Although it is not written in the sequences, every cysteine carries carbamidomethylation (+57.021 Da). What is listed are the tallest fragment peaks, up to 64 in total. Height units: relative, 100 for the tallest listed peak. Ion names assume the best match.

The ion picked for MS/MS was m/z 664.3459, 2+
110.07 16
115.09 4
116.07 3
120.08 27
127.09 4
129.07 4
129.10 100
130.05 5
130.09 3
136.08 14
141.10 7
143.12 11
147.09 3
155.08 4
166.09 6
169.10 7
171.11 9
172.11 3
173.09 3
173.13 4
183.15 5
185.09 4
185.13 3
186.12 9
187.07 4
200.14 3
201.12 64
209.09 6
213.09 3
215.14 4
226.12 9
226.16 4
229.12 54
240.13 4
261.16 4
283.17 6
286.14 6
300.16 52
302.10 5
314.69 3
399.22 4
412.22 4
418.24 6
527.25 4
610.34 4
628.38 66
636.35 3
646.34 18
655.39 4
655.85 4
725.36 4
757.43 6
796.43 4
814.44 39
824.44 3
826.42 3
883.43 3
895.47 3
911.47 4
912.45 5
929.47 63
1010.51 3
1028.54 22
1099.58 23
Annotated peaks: 418.24 -> y4+, 628.38 -> y6+, 314.69 -> y6++, 757.43 -> y7+, 814.44 -> y8+, 929.47 -> y9+, 1028.54 -> y10+, 1099.58 -> y11+, 229.12 -> b2+, 300.16 -> b3+, 399.22 -> b4+, 796.43 -> y8-H2O+, 911.47 -> y9-H2O+, 912.45 -> y9-NH3+, 201.12 -> a2+, 143.12 -> AV-CO internal, 171.11 -> AV internal, 185.13 -> IA internal, 187.07 -> GE internal, 286.14 -> AVD internal, 302.10 -> DGE internal
Candidate peptides:
- DIAVDGEPLGRVS (0.99)
Mods: none
Elemental formula: C56H94N16O21
Theoretical neutral mass: 1326.6779 Da
Explained intensity: 58%
Source protein: Peptidyl-prolyl cis-trans isomerase A (PPIA, P62937)
Residues: 9-21
Species: Homo sapiens
Precursor neutral mass: 1326.677 Da
Residues whose order the peaks leave open: D1-I2, P8-L9, G10-S13

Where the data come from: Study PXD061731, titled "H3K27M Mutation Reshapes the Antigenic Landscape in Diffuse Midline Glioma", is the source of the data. Source organism: Homo sapiens. The study asks how the H3K27M histone mutation shapes HLA class I peptide presentation in paediatric diffuse midline glioma. Patient-derived H3K27M-mutant cell lines and isogenic lines with the mutant allele knocked out were profiled by immunopeptidomics, basal and after IFN-gamma stimulation. This subset holds the untreated BT245 parental and knockout samples, each as two acetonitrile fraction pools. Cell pellets lysed in CHAPS buffer; HLA-I complexes immunoprecipitated with W6/32 on magnetic protein A beads; acid elution, C18 cleanup, stepwise acetonitrile fractions pooled into three pools; nanoLC C18 90-min gradient, Orbitrap Exploris 480 DDA, HCD. Recorded for this sample: strain: BT245; material: cells; genotype: H3K27M knockout (mutant H3F3A allele disrupted); health: diffuse midline glioma, H3K27-altered; treatment: untreated; medium: tumour stem medium; extract: HLA class I immunoprecipitation (W6/32). Protease digestion: not performed. Instrument and fragmentation method: Orbitrap Exploris 480, HCD.